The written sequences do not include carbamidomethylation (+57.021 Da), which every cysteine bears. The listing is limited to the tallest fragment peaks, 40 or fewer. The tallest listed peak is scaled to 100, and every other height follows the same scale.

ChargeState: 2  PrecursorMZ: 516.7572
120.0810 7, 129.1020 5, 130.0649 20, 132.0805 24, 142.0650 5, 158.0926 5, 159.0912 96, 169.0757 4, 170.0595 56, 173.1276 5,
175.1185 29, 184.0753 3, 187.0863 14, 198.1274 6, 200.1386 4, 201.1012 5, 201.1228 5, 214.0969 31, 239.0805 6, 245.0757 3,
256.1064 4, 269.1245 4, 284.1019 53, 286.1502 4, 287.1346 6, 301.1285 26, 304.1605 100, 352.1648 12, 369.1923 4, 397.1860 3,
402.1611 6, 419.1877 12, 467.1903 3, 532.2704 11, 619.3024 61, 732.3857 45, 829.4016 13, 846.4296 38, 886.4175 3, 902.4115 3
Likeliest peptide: WNISIDER
ID confidence: secure
Alternative assignments: none close
Modified residues: none; Calculated mass: 1031.5036 Da; Precursor mass error: -3.6 ppm; Share of listed intensity explained: 70%; Backbone bonds with an ion: 7 of 7; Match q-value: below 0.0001; Protein match: Testis-expressed protein 22 (Tex22, Q9D9U4); Residues: 66-73
Explained peaks:
y1 +R 175.1185
y2 +E 304.1605
y3 +D 419.1877
y4 +I 532.2704
y5 +S 619.3024
y6 +I 732.3857
y7 +N 846.4296
b2 +WN 301.1285
y1-NH3 158.0926
y2-H2O 286.1502
y2-NH3 287.1346
y3-NH3 402.1611
y7-NH3 829.4016
b2-NH3 284.1019
b3-NH3 397.1860
int. IS-CO 173.1276
int. IS 201.1228
int. DE 245.0757
imm(W) 159.0912

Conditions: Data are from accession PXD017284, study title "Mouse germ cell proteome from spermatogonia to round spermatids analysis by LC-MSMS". This sample is of Mus musculus origin. Experimental condition: material: male germ cells; time: round spermatids; fraction: fraction 1. The peptides come from proteins digested with trypsin. Tandem mass spectra were obtained on Q Exactive HF by means of HCD fragmentation.